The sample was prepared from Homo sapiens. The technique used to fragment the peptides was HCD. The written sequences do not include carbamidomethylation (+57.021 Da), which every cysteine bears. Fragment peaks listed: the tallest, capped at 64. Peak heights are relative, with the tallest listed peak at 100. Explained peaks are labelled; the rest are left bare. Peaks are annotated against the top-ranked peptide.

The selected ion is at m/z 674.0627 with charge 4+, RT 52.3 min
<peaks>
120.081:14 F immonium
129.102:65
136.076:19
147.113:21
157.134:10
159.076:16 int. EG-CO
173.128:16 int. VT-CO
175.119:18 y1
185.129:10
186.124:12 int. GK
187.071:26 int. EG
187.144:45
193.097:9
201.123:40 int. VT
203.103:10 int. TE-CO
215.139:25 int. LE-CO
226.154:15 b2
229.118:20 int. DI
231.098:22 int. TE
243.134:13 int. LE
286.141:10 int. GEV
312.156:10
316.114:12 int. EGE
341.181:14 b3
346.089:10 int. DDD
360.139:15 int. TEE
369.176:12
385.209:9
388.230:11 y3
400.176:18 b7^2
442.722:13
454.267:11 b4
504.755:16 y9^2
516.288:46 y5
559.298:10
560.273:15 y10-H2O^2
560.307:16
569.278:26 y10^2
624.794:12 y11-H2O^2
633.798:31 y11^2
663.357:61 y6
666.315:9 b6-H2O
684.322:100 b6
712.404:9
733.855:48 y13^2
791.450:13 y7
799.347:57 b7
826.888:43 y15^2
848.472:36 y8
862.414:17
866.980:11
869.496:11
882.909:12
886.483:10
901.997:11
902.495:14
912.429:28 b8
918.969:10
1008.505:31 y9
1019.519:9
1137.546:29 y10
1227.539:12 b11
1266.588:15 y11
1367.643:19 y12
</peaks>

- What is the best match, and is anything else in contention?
  PKDIDDDLEGEVTEECGKFGAVNR 99%

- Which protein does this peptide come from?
  Poly(U)-binding-splicing factor PUF60 (PUF60, Q9UHX1), residues 472 to 495.

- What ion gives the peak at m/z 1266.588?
  Ion: y11. m/z: 1266.588. Corresponds to the last 11 residues (EECGKFGAVNR), charge 1+.

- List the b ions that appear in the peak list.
  b2, b3, b4, b6, b7, b8 and b11.